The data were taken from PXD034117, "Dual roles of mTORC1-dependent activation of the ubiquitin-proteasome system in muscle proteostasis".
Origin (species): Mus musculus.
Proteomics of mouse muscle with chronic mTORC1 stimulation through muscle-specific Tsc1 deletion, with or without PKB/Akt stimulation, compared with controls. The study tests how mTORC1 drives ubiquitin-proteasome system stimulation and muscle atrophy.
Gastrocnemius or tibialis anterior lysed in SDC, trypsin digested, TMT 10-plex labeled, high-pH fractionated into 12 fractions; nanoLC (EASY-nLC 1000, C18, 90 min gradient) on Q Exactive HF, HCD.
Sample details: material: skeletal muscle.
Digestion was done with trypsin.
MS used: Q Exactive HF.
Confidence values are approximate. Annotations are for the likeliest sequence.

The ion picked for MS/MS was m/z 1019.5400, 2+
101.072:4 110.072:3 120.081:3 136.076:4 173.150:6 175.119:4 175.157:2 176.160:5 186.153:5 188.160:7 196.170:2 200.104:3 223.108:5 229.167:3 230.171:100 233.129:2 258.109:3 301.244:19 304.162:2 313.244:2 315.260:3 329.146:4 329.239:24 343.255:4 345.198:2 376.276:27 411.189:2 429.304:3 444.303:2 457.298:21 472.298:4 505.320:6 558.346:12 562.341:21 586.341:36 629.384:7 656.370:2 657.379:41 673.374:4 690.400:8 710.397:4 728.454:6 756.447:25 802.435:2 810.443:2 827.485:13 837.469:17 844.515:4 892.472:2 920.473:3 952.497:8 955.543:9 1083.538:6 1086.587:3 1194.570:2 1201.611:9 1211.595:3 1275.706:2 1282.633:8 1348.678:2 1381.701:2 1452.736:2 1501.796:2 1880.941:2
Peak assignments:
ion	m/z
y_1 +K(+229.16)	376.276
y_2 +E	505.320
y_3 +G	562.341
y_4 +Q	690.400
y_5 +F	837.469
y_6 +D	952.497
y_7 +M	1083.538
y_8 +Q	1211.595
y_9 +A	1282.633
y_10 +V	1381.701
y_11 +A	1452.736
b_1 +(+229.16)-V	329.239
b_2 +Q	457.298
b_3 +E	586.341
b_4 +A	657.379
b_5 +V	756.447
b_6 +A	827.485
b_7 +Q	955.543
b_8 +M	1086.587
b_9 +D	1201.611
b_10 +F	1348.678
y_4-NH3	673.374
y_8-NH3	1194.570
a_1	301.244
a_2	429.304
a_3	558.346
a_4	629.384
a_5	728.454
internal AQ	200.104
internal QE	258.109
internal QEA	329.146
immonium Q	101.072
immonium F	120.081
tag ion	230.171
Peptide candidates:
#1 (+229.16)-VQEAVAQMDFQGEK(+229.16) | 99%
Chemical formula: C83[13C]8H146N20[15N]2O28S
Calculated monoisotopic mass: 2037.0607 Da
Precursor mass error: +2.3 ppm
Explained intensity: 83%
Backbone bonds with an ion: 13 of 13
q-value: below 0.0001
Protein: Dystrophin (Dmd, P11531)
Position in protein: 2076-2089
Measured neutral mass: 2037.065 Da